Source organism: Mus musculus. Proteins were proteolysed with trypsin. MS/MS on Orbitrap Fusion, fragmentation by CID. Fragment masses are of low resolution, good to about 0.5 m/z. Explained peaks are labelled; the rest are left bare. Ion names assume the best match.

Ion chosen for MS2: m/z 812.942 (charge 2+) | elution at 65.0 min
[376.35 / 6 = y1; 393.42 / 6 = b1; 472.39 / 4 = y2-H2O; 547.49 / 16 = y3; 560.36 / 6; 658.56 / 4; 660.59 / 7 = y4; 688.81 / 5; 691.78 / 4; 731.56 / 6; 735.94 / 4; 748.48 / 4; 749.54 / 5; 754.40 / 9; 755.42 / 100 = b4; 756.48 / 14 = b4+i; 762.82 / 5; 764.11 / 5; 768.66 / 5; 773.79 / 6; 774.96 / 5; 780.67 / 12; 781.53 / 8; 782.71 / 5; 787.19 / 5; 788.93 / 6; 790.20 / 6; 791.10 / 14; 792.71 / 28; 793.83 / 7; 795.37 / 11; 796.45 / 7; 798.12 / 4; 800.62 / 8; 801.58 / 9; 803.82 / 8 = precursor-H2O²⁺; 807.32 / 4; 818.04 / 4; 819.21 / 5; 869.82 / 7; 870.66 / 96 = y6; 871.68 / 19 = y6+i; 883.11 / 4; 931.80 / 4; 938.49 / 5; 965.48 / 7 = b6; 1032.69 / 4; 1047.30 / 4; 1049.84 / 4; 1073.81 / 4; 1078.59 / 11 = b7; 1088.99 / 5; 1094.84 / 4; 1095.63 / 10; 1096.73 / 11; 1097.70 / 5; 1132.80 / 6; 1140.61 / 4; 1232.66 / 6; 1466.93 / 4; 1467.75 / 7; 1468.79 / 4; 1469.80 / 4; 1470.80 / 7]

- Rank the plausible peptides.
  [TMT6plex]-YC[Carbamidomethyl]SDPLIGNK[TMT6plex]
Conf.: very strong

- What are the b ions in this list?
  b1, b4, b6 and b7.

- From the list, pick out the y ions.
  y1, y3, y4 and y6.